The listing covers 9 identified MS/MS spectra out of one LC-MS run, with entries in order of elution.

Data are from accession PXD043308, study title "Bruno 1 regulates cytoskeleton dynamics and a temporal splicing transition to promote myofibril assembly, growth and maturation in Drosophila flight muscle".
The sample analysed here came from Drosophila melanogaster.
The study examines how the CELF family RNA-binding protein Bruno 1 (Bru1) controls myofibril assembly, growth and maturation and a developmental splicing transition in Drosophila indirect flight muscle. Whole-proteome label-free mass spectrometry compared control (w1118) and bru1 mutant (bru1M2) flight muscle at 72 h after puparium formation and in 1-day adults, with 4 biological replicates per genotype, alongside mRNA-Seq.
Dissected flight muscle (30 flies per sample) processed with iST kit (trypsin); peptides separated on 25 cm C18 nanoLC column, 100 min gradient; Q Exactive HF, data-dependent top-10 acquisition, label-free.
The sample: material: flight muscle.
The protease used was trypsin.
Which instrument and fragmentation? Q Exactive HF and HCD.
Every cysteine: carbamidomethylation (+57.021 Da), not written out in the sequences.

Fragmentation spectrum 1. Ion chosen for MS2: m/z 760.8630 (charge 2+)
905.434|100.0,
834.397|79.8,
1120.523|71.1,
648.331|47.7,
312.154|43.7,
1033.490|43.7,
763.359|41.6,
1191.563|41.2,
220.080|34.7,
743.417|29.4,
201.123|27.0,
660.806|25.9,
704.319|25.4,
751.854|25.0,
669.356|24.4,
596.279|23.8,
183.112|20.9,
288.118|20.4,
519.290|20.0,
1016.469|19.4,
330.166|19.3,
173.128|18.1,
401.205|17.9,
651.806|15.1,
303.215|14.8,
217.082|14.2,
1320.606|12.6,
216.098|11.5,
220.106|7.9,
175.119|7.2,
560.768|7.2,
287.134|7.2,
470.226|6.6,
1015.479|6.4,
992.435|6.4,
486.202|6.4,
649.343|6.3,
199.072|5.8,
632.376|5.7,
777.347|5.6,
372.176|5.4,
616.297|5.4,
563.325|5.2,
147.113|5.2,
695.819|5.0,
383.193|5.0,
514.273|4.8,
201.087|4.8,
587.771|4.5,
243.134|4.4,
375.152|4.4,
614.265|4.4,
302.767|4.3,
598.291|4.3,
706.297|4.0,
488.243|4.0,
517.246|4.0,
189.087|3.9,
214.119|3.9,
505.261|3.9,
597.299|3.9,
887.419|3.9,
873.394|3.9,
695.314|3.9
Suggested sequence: ISEAEQQSELMQK
Confidence: good, 90%
Elemental formula: C62H105N17O25S
Backbone bonds with an ion: 7 of 12
Annotation: y1 at 147.113, y4 at 519.290, y5 at 648.331, y9 at 1120.523, y9++ at 560.768, y10 at 1191.563, y10++ at 596.279, y11 at 1320.606, y11++ at 660.806, y12++ at 704.319, b2 at 201.123, b3 at 330.166, b4 at 401.205, b8 at 873.394, y10-NH3++ at 587.771, y11-H2O++ at 651.806, y12-H2O++ at 695.314, y12-NH3++ at 695.819, b2-H2O at 183.112, b3-H2O at 312.154, b4-H2O at 383.193, a2 at 173.128, parent-H2O++ at 751.854, internal-SE-CO at 189.087, internal-SE-H2O at 199.072, internal-EA at 201.087, internal-QS at 216.098, internal-SE at 217.082, internal-EL at 243.134, internal-SEA at 288.118

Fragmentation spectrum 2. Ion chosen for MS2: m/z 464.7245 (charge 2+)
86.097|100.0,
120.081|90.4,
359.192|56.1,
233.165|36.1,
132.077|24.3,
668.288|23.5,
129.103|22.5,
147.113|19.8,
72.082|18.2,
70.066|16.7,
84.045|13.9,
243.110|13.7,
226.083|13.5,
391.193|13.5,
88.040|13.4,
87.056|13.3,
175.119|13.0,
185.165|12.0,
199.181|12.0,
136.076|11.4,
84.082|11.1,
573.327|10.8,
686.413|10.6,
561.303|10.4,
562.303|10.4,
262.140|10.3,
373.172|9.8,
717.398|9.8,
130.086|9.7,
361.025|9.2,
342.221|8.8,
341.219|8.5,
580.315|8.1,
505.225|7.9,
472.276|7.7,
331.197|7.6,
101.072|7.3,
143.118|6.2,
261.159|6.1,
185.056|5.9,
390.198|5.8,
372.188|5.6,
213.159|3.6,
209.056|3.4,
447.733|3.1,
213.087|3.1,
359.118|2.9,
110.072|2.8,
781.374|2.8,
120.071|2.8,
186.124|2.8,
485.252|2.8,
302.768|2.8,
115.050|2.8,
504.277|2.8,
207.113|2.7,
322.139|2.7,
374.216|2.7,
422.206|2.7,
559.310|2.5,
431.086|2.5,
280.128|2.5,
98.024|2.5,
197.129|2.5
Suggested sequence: FLYDQDK
Confidence: firm, 99%
Elemental formula: C43H61N9O14
Backbone bonds with an ion: 6 of 6
Annotation: y1 at 147.113, y2 at 262.140, y3 at 390.198, y4 at 505.225, y5 at 668.288, y6 at 781.374, y6++ at 391.193, b2 at 261.159, y1-H2O at 129.103, y1-NH3 at 130.086, y3-H2O at 372.188, y3-NH3 at 373.172, a2 at 233.165, internal-DQD at 359.118, imm Q-NH3 at 84.045, imm K-NH3 at 84.082, imm L/I at 86.097, imm D at 88.040, imm Q at 101.072, imm F at 120.081, imm Y at 136.076
Likely interfering peptide: NQLTLPDK, charge 2, m/z 464.76; its peaks: b2 at 243.110, y3 at 359.192, y4 at 472.276, y5 at 573.327, y6 at 686.413

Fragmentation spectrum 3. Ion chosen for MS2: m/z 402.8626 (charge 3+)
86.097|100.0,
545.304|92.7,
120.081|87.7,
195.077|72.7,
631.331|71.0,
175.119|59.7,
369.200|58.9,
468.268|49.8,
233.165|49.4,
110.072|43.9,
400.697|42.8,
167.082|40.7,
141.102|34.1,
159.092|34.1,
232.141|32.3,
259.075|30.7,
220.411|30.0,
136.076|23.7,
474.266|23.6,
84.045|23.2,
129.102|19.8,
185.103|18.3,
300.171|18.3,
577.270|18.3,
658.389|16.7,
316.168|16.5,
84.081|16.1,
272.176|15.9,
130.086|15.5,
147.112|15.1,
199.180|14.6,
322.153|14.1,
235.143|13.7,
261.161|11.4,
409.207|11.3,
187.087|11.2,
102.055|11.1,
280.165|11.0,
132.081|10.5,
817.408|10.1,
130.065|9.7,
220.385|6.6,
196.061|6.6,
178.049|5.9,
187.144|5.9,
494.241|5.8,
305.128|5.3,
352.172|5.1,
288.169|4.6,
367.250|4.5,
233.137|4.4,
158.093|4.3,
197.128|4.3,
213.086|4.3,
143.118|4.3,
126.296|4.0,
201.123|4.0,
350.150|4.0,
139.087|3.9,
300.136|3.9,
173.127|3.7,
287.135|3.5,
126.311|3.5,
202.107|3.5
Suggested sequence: EM(+15.99)LWYVHGR
Confidence: firm, 99%
Elemental formula: C55H79N15O14S
Backbone bonds with an ion: 6 of 8
Annotation: y1 at 175.119, y2 at 232.141, y3 at 369.200, y3++ at 185.103, y4 at 468.268, y5 at 631.331, y5++ at 316.168, y6 at 817.408, y6++ at 409.207, y1-NH3 at 158.093, y3-NH3 at 352.172, y6-NH3++ at 400.697, b2-CH4SO at 213.086, b2-H2O at 259.075, a1 at 102.055, internal-LW-CO at 272.176, internal-LW at 300.171, internal-WY-CO at 322.153, internal-WY at 350.150, imm E-H2O at 84.045, imm L/I at 86.097, imm H at 110.072, imm Y at 136.076, imm W at 159.092

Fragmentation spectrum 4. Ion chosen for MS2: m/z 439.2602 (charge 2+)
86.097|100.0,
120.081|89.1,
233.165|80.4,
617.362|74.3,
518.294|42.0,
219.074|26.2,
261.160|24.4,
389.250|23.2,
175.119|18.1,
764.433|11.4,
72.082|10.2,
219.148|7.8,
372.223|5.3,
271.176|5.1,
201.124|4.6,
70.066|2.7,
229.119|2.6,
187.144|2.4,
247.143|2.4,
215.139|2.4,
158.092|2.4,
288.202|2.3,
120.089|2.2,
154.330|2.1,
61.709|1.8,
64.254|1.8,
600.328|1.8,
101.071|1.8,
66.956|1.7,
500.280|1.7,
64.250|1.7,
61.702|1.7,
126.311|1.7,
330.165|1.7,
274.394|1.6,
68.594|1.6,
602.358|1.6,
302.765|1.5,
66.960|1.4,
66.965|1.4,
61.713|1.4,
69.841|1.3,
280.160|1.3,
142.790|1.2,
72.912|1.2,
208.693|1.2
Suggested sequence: LFVETLR
Confidence: firm, 99%
Elemental formula: C41H68N10O11
Backbone bonds with an ion: 6 of 6
Annotation: y1 at 175.119, y2 at 288.202, y3 at 389.250, y4 at 518.294, y5 at 617.362, y6 at 764.433, b2 at 261.160, y1-NH3 at 158.092, y2-NH3 at 271.176, y3-NH3 at 372.223, y4-H2O at 500.280, a2 at 233.165, internal-TL-CO at 187.144, internal-VE-CO at 201.124, internal-TL at 215.139, internal-FV-CO at 219.148, internal-VE at 229.119, internal-FV at 247.143, internal-VET at 330.165, imm V at 72.082, imm L/I at 86.097, imm F at 120.081

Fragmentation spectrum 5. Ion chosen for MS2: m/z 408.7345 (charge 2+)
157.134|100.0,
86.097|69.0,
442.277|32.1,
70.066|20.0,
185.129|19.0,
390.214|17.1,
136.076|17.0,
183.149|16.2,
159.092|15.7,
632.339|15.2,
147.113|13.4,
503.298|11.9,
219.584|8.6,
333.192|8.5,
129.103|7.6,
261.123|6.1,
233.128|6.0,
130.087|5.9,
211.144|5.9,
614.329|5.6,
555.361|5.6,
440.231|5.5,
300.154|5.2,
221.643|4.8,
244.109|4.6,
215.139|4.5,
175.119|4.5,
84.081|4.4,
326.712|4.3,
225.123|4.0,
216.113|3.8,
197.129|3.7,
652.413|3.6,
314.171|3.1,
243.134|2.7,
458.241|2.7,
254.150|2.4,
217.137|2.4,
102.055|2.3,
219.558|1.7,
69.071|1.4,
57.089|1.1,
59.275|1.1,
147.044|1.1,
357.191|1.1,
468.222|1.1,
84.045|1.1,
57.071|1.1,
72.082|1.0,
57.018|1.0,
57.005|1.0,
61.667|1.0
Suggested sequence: AIELGWK
Confidence: good, 95%
Elemental formula: C39H61N9O10
Backbone bonds with an ion: 5 of 6
Annotation: y1 at 147.113, y2 at 333.192, y3 at 390.214, y4 at 503.298, y5 at 632.339, b2 at 185.129, b3 at 314.171, y1-H2O at 129.103, y1-NH3 at 130.087, y5-H2O at 614.329, a2 at 157.134, internal-IE-CO at 215.139, internal-GW-CO at 216.113, internal-IE-H2O at 225.123, internal-IE at 243.134, internal-GW at 244.109, internal-ELG at 300.154, internal-LGW at 357.191, imm E-H2O at 84.045, imm K-NH3 at 84.081, imm L/I at 86.097, imm E at 102.055, imm W at 159.092

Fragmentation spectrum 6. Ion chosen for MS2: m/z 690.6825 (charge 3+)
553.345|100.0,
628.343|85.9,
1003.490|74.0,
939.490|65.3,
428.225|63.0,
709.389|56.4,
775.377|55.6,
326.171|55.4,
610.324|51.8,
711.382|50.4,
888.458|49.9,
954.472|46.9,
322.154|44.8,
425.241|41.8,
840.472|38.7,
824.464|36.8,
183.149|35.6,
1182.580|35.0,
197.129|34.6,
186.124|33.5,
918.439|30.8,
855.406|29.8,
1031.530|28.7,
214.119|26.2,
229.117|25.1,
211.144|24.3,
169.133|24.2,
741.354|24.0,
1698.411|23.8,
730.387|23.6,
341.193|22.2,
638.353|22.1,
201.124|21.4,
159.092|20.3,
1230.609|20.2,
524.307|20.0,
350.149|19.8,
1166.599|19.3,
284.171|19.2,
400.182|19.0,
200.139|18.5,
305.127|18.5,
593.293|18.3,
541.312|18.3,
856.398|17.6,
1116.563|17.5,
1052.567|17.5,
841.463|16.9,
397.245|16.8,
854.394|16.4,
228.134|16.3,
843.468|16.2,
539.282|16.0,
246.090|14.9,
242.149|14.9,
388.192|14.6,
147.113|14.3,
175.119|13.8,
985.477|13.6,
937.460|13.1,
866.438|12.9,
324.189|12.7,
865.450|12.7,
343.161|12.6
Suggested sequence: VPLDVNAMNIDLM(+15.99)SISGHK
Confidence: good, 95%
Elemental formula: C88H148N24O29S2
Backbone bonds with an ion: 16 of 18
Annotation: y1 at 147.113, y2 at 284.171, y3 at 341.193, y4 at 428.225, y5 at 541.312, y6 at 628.343, y7 at 775.377, y7++ at 388.192, y8 at 888.458, y9 at 1003.490, y10 at 1116.563, y11 at 1230.609, y17++ at 937.460, b2 at 197.129, b4 at 425.241, b5 at 524.307, b6 at 638.353, b7 at 709.389, b9 at 954.472, b11 at 1182.580, y6-H2O at 610.324, y7-CH4SO at 711.382, y8-CH4SO at 824.464, y9-CH4SO at 939.490, y9-H2O at 985.477, y10-CH4SO at 1052.567, a2 at 169.133, a4 at 397.245, internal-PL-CO at 183.149, internal-VN-CO at 186.124, internal-NI-CO at 200.139, internal-SI at 201.124, internal-PL at 211.144, internal-VN at 214.119, internal-NI at 228.134, internal-LD at 229.117, internal-MN at 246.090, internal-PLD at 326.171, internal-NID at 343.161, internal-DVNA at 400.182, internal-PLDVN at 539.282

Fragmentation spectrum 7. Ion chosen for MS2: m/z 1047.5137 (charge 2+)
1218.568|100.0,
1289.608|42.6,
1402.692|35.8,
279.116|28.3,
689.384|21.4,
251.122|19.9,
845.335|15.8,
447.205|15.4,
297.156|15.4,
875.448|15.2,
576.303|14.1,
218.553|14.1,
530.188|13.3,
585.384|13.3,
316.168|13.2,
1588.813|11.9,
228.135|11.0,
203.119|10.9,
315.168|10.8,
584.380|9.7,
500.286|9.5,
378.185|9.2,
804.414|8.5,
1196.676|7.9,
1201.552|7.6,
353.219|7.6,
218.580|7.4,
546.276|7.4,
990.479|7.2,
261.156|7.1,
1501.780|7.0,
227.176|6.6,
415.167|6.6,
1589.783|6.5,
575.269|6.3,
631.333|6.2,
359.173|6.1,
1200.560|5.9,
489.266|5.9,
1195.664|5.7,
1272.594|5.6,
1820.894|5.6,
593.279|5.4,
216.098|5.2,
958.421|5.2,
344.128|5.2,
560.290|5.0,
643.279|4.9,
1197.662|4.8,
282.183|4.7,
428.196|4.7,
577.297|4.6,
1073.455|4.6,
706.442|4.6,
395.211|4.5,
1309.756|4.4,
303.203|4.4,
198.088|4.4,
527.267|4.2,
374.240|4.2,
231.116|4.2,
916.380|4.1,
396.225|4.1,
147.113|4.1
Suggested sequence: FMVQSVLAPMDADLSDLNK
Confidence: firm, 99%
Elemental formula: C91H148N22O30S2
Backbone bonds with an ion: 16 of 18
Annotation: y1 at 147.113, y2 at 261.156, y3 at 374.240, y4 at 489.266, y5 at 576.303, y6 at 689.384, y7 at 804.414, y8 at 875.448, y9 at 990.479, y11 at 1218.568, y12 at 1289.608, y13 at 1402.692, y14 at 1501.780, y15 at 1588.813, b2 at 279.116, b3 at 378.185, b5 at 593.279, y11-H2O at 1200.560, b5-H2O at 575.269, a2 at 251.122, internal-QS-H2O at 198.088, internal-QS at 216.098, internal-VQ at 228.135, internal-MV at 231.116, internal-LAP at 282.183, internal-VQS-H2O at 297.156, internal-VQS at 315.168, internal-PMD at 344.128, internal-MVQ at 359.173, internal-APMD at 415.167, internal-PMDADL at 643.279

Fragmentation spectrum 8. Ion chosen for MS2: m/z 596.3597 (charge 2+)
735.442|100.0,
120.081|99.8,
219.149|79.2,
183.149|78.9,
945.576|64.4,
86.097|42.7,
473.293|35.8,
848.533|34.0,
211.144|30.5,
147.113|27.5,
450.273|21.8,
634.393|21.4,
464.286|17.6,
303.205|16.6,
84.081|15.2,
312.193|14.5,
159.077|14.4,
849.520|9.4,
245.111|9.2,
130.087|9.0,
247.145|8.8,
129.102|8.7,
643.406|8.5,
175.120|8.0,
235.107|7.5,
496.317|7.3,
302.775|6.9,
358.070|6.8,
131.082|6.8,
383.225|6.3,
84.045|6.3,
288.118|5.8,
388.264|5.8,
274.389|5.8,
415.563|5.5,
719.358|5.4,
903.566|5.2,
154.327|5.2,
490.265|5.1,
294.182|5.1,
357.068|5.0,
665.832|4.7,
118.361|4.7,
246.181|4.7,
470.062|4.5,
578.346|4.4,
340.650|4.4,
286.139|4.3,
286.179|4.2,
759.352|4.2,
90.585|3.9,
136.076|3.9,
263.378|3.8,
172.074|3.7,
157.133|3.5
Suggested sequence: VFPLTALFGVK
Confidence: firm, 99%
Elemental formula: C60H94N12O13
Backbone bonds with an ion: 8 of 10
Annotation: y1 at 147.113, y2 at 246.181, y3 at 303.205, y4 at 450.273, y6 at 634.393, y7 at 735.442, y8 at 848.533, y9 at 945.576, y9++ at 473.293, b2 at 247.145, y1-H2O at 129.102, y1-NH3 at 130.087, y3-NH3 at 286.179, y9-H2O++ at 464.286, a2 at 219.149, internal-PL-CO at 183.149, internal-PL at 211.144, internal-PLT-H2O at 294.182, internal-PLT at 312.193, internal-PLTAL at 496.317, imm K-NH3 at 84.081, imm L/I at 86.097, imm F at 120.081

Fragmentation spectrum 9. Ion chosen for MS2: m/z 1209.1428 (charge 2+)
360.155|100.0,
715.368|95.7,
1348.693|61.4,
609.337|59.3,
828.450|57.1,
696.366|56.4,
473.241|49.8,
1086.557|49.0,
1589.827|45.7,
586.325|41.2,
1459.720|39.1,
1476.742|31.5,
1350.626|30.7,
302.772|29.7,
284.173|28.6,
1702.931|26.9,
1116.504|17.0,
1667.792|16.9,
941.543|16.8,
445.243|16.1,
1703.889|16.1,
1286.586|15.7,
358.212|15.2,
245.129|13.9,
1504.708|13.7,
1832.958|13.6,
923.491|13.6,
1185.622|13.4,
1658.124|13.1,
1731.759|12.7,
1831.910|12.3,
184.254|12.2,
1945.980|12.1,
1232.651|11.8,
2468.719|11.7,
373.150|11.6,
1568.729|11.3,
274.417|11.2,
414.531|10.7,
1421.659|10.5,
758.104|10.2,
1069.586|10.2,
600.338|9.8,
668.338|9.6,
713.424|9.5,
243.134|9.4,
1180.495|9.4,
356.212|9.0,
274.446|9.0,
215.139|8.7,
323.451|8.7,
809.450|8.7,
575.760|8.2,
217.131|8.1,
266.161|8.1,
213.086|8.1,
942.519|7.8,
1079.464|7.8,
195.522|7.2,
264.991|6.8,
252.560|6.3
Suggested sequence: DPFILEILQYVYNISPEVHK
Confidence: firm, 99%
Elemental formula: C115H173N25O32
Backbone bonds with an ion: 15 of 19
Annotation: y2 at 284.173, y5 at 609.337, y6 at 696.366, y7 at 809.450, y8 at 923.491, y9 at 1086.557, y10 at 1185.622, y11 at 1348.693, y12 at 1476.742, y13 at 1589.827, y14 at 1702.931, b2 at 213.086, b3 at 360.155, b4 at 473.241, b5 at 586.325, b6 at 715.368, b7 at 828.450, b8 at 941.543, b9 at 1069.586, b10 at 1232.651, y2-H2O at 266.161, y12-NH3 at 1459.720, b14-H2O at 1703.889, a4 at 445.243, internal-LE-CO at 215.139, internal-PF-CO at 217.131, internal-LE at 243.134, internal-PF at 245.129, internal-PFI at 358.212, internal-PFILE at 600.338, internal-PFILEI at 713.424